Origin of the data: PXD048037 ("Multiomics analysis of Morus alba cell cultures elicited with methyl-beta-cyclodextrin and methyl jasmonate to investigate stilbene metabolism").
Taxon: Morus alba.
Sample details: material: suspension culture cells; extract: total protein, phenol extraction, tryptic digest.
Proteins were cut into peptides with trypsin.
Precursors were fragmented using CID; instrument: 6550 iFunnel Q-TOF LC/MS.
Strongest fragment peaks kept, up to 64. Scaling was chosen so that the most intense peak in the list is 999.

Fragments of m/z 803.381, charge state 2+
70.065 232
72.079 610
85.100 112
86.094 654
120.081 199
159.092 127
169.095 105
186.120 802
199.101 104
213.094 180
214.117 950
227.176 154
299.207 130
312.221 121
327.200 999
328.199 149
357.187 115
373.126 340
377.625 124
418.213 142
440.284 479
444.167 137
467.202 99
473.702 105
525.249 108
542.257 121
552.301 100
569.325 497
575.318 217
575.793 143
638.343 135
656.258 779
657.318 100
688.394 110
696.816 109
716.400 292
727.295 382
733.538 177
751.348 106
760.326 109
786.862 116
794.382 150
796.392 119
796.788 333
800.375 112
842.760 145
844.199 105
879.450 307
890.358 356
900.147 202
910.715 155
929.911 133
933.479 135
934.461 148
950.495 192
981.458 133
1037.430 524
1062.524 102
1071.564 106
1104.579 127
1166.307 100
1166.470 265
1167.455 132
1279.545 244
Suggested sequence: NVLLEFYAPWC[Carbamidomethyl]GH
ID confidence: very high
Also possible: nothing close
PTMs: carbamidomethylation on C11; Formula: C76H104N18O19S; Monoisotopic mass: 1604.7446 Da; Measured neutral mass: 1604.747 Da; Specificity: one end was not made by the enzyme; Residues whose order the peaks leave open: N1-V2, P9-W10, G12-H13
Assignments: [(213.094, "y_2"), (373.126, "y_3"), (656.258, "y_5"), (727.295, "y_6"), (890.358, "y_7"), (1037.430, "y_8"), (1166.470, "y_9"), (1279.545, "y_10"), (696.816, "y_11^2+"), (214.117, "b_2"), (327.200, "b_3"), (440.284, "b_4"), (569.325, "b_5"), (716.400, "b_6"), (879.450, "b_7"), (950.495, "b_8"), (552.301, "b_5-NH3"), (933.479, "b_8-NH3"), (186.120, "a_2"), (299.207, "a_3"), (688.394, "a_6"), (169.095, "internal AP"), (227.176, "internal LL"), (444.167, "internal PWC[Carbamidomethyl]"), (70.065, "Imm-P"), (72.079, "Imm-V"), (86.094, "Imm-L/I"), (120.081, "Imm-F"), (159.092, "Imm-W")]